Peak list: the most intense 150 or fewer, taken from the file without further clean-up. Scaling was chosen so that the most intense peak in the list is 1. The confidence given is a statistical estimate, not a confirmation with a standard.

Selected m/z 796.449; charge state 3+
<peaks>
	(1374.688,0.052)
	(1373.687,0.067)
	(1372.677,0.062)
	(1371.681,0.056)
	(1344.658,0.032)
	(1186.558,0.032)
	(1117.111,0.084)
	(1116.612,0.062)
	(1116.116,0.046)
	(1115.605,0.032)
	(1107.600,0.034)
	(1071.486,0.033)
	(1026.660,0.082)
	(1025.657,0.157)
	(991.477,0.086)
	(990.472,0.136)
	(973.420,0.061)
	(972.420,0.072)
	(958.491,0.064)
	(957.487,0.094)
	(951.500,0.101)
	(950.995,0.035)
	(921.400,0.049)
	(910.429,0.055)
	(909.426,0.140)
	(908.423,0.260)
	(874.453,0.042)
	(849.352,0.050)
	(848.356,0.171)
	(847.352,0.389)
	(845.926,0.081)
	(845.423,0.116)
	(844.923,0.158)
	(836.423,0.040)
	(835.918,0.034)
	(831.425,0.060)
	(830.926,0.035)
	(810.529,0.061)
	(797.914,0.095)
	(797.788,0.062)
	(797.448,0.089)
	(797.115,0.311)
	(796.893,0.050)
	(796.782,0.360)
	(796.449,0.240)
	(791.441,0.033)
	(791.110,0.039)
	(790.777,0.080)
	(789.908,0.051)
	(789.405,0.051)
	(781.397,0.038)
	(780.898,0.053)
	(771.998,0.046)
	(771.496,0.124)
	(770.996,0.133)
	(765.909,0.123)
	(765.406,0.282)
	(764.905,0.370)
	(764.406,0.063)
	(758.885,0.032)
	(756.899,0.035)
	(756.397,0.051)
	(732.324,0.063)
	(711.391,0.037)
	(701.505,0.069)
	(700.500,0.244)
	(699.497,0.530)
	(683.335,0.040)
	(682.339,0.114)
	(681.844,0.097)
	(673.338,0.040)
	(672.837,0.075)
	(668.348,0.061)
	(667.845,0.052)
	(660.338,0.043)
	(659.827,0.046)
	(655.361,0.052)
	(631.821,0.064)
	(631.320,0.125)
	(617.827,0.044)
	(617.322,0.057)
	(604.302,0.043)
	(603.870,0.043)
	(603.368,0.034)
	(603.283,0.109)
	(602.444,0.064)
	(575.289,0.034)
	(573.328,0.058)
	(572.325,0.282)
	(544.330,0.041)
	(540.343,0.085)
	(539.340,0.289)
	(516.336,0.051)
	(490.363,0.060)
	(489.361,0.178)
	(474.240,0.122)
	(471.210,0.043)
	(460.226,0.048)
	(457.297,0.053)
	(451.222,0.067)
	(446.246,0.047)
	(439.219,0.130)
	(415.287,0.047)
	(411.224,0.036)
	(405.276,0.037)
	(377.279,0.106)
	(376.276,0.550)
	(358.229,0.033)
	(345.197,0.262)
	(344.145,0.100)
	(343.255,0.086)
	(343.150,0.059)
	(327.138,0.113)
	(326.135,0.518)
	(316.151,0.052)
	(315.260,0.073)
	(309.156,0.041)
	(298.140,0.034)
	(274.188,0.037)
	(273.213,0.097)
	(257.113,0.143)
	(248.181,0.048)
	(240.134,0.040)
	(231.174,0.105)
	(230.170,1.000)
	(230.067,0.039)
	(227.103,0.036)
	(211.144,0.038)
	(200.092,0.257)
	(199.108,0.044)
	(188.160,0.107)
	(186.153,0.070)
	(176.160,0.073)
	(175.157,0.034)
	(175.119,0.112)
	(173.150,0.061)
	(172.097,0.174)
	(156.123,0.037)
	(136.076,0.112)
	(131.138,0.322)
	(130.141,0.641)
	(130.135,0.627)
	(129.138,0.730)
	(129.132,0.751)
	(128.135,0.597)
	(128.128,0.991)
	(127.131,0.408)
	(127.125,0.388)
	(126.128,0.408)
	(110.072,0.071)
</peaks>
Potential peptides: {"[TMT6plex]-DEEEDGK[TMT6plex]TPTQPLLK[TMT6plex]": "99%"}
Mods: a TMT 6/10/11-plex tag on the N-terminus, a TMT 6/10/11-plex tag on K7 and a TMT 6/10/11-plex tag on K15
Chemical formula: C96[13C]12H178N21[15N]3O35
Calculated monoisotopic mass: 2386.3200 Da
Intensity explained: 63%
Bonds covered: 12 of 14
From protein: Solute carrier family 12 member 2 (Slc12a2, P55012)
Fragment matches: 126.13 -> reporter ion, 127.13 -> reporter ion, 127.13 -> reporter ion, 128.13 -> reporter ion, 128.14 -> reporter ion, 129.13 -> reporter ion, 129.14 -> reporter ion, 130.14 -> reporter ion, 130.14 -> reporter ion, 131.14 -> reporter ion, 230.17 -> tag ion, 231.17 -> tag ion isotope, 345.20 -> b1, 376.28 -> y1, 377.28 -> y1 isotope, 446.25 -> a2, 474.24 -> b2, 489.36 -> y2, 490.36 -> y2 isotope, 516.34 -> int(GK[TMT6plex]T), 575.29 -> a3, 602.44 -> y3, 603.28 -> b3, 631.32 -> b7++, 631.82 -> b7++ isotope, 672.84 -> b8-H2O++, 673.34 -> b8-H2O++ isotope, 681.84 -> b8++, 682.34 -> b8++ isotope, 699.50 -> y4, 700.50 -> y4 isotope, 701.51 -> y4 2nd isotope, 732.32 -> b4, 771.00 -> y10++, 771.50 -> y10++ isotope, 772.00 -> y10++ 2nd isotope, 780.90 -> b10++, 781.40 -> b10++ isotope, 790.78 -> parent-NH3+++, 791.11 -> parent-NH3+++ isotope, 791.44 -> parent-NH3+++ 2nd isotope, 796.45 -> parent+++, 796.78 -> parent+++ isotope, 797.12 -> parent+++ 2nd isotope, 797.45 -> parent+++ 3rd isotope, 810.53 -> y5-NH3, 835.92 -> b11-H2O++, 836.42 -> b11-H2O++ isotope, 844.92 -> b11++, 845.42 -> b11++ isotope, 845.93 -> b11++ 2nd isotope, 847.35 -> b5, 848.36 -> b5 isotope, 849.35 -> b5 2nd isotope, 1025.66 -> y7, 1026.66 -> y7 isotope, 1344.66 -> b8-H2O

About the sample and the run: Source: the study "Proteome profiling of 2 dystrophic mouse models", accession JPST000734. The sample was sourced from Mus musculus. The proteins were cleaved with trypsin. Spectra were recorded on Q Exactive using HCD fragmentation.